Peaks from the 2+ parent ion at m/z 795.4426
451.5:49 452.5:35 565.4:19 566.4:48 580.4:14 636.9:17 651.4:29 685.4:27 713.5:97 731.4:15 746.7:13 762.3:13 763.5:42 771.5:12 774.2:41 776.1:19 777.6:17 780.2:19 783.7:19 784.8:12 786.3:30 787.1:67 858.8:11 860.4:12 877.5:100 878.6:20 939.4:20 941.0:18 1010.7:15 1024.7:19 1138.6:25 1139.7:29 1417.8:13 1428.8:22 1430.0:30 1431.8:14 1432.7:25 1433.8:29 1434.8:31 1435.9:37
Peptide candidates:
- [+304.2071]-FNFPEAEK[+304.2071]	very high
Modified residues: a TMTpro tag on the N-terminus and a TMTpro tag on K8
Calculated mass: 1588.8746 Da
Matched intensity: 44%
Backbone bonds with an ion: 6 of 7
Protein match: TBC1 domain family member 8 (TBC1D8, O95759)
Measured neutral mass: 1588.871 Da
Peak identities:
451.5 → y1
566.4 → b2
580.4 → y2
651.4 → y3
685.4 → a3
713.5 → b3
877.5 → y5
878.6 → y5+i
939.4 → b5
1010.7 → b6
1024.7 → y6
1138.6 → y7
1139.7 → b7

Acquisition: Sampled organism(s): Homo sapiens. Urea lysis, reduction/alkylation, LysC/trypsin digestion, TMTpro 16-plex labelling, high-pH RP fractionation (24 proteome fractions; Fe-NTA then TiO2 phosphoenrichment), nanoLC C18 120 min on Orbitrap Fusion Lumos, SPS-MS3 for proteome, HCD MS2 for phosphoproteome. Recorded for this sample: material: cultured cells; health: pancreatic ductal adenocarcinoma (KRAS mutant); extract: total peptides (global proteome); multiplexed conditions: SCH772984 1 uM vs vehicle (DMSO), 1 h and 24 h; fraction: 8. Proteolytic enzyme: trypsin. The fragmentation method was CID, and the measurements were made on Orbitrap Fusion Lumos. MS2 resolution: low (0.5 m/z tolerance).